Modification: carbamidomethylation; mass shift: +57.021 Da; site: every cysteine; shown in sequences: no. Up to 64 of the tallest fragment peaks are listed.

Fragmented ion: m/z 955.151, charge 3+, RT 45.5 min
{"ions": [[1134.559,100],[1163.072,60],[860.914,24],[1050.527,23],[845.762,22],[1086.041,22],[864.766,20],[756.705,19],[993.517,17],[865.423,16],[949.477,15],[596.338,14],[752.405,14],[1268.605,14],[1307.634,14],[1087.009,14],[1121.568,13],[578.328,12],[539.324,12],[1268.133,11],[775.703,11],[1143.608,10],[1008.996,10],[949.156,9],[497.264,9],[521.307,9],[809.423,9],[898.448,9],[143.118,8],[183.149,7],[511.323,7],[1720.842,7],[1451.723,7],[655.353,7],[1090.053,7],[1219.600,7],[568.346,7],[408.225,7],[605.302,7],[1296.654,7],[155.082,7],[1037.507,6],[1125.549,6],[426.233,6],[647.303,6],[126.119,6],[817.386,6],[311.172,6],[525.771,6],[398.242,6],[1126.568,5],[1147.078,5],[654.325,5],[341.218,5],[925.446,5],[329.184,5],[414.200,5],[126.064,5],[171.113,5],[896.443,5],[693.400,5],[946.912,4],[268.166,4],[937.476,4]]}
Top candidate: GLTGPIGPPGPAGAP(ox)GDKGEAGPSGPPGPTGAR [medium, 70%]
Peaks accounted for: 143.12 a2, 155.08 internal-GP, 171.11 b2, 268.17 internal-GPI, 311.17 b4-H2O, 329.18 b4, 398.24 a5, 408.23 b5-H2O, 414.20 internal-P(ox)GDK, 426.23 b5, 497.26 y11++, 511.32 a6, 521.31 b6-H2O, 525.77 y12++, 539.32 b6, 568.35 a7, 578.33 b7-H2O, 596.34 b7, 654.33 y15++, 655.35 y7, 693.40 b8, 752.41 y8, 809.42 y9, 860.91 y19++, 864.77 y30+++, 896.44 y10, 898.45 b21-H2O++, 949.16 prec-H2O+++, 949.48 prec-NH3+++, 993.52 y11, 1009.00 y23++, 1037.51 y24++, 1050.53 y12, 1086.04 y25++, 1121.57 y13, 1125.55 y26-H2O++, 1134.56 y26++, 1143.61 b14, 1163.07 y27++, 1219.60 y28++, 1268.13 y29++, 1296.65 y30++, 1307.63 y15, 1720.84 y19

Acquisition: Sample organism: Mus musculus. Experimental condition: material: primary myoblasts; genotype: floxed control (Tnf flox); time: 2 days differentiation; extract: nuclear protein fraction. The digesting enzyme was trypsin. The measurements used Orbitrap Exploris 480 as the mass spectrometer and HCD for fragmentation.